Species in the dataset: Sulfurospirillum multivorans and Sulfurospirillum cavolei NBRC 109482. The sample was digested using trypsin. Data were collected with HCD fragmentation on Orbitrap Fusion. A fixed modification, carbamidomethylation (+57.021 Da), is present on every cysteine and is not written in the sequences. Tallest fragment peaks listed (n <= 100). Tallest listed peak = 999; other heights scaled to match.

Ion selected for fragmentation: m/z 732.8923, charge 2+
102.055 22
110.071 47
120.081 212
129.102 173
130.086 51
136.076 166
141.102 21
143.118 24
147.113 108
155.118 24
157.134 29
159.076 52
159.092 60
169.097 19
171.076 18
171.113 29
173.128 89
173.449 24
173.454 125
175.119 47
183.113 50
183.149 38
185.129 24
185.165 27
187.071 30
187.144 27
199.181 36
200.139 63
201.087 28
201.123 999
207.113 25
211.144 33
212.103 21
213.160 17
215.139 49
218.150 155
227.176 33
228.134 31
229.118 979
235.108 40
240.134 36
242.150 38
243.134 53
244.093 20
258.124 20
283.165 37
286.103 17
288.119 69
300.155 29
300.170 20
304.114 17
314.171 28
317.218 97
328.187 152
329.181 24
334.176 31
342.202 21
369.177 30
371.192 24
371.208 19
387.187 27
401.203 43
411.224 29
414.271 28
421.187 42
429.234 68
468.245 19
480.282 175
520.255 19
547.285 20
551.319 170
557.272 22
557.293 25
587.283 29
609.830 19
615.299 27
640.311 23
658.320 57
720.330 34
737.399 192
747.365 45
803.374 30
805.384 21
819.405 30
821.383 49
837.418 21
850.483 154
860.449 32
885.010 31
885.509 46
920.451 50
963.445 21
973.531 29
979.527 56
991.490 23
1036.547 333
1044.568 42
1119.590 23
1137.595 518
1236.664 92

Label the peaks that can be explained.
mz,ion
147.113,y1 +K
218.150,y2 +A
317.218,y3 +V
480.282,y4 +Y
551.319,y5 +A
737.399,y6 +W
850.483,y7 +L
979.527,y8 +E
1036.547,y9 +G
1137.595,y10 +T
1236.664,y11 +V
229.118,b2 +DL
328.187,b3 +V
429.234,b4 +T
615.299,b6 +GE
129.102,y1-H2O
130.086,y1-NH3
200.139,y2-H2O
1119.590,y10-H2O
609.830,y11-H2O 2+
411.224,b4-H2O
468.245,b5-H2O
201.123,a2
143.118,VA-CO internal
159.076,TG internal
171.113,VA internal
185.165,LV-CO internal
187.071,GE internal
207.113,AY-CO internal
213.160,LV internal
215.139,EL-CO internal
235.108,AY internal
243.134,EL internal
258.124,WA internal
288.119,TGE internal
300.155,GEL internal
300.170,LW internal
334.176,AYV internal
371.208,LWA internal
387.187,VTGE internal
401.203,TGEL internal
421.187,WAY internal
520.255,WAYV internal
102.055,imm(E)
136.076,imm(Y)
159.092,imm(W)

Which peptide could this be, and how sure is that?
DLVTGELWAYVAK
Probability correct: 99%

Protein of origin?
Fumarate reductase flavoprotein subunit (frdA, A0AA86AJI6, Sulfurospirillum multivorans), residues 198 to 210.

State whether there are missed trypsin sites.
It has none.